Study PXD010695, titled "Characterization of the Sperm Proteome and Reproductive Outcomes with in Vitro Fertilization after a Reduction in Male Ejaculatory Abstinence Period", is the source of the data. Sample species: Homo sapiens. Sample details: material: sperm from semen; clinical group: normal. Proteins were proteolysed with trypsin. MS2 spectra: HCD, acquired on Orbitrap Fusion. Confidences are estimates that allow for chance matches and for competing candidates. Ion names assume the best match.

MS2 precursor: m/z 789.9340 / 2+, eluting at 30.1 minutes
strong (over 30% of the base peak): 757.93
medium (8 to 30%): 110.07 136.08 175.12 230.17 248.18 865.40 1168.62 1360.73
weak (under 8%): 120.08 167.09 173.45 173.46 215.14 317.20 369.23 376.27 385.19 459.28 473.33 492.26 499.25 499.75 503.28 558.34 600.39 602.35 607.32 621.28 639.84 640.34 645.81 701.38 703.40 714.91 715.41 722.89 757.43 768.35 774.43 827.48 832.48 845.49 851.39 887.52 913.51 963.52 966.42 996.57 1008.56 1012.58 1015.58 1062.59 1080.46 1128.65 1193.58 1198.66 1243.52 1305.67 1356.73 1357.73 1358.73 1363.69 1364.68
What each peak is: 175.12 is y1 +R, 317.20 is b1 +[+229.1629]-S, 503.28 is b2 +W, 602.35 is b3 +V, 703.40 is b4 +T, 774.43 is b5 +A, 887.52 is b6 +L, 1015.58 is b7 +Q, 1128.65 is b8 +L, 913.51 is y8-CH4SO, 1012.58 is y9-CH4SO, 1198.66 is y10-CH4SO, 757.93 is prec-CH4SO++, 230.17 is cleaved tag
Shortlist:
1. [+229.1629]-SWVTALQLM[+15.9949]ER (prob. 90%)
PTMs: a TMT 6/10/11-plex tag on the N-terminus and oxidation on M9; Elemental formula: C67[13C]4H116N17[15N]O20S; Backbone bonds with an ion: 9 of 10; From protein: Alpha-mannosidase 2C1 (MAN2C1, Q9NTJ4); Location: 279-289; Taxon: Homo sapiens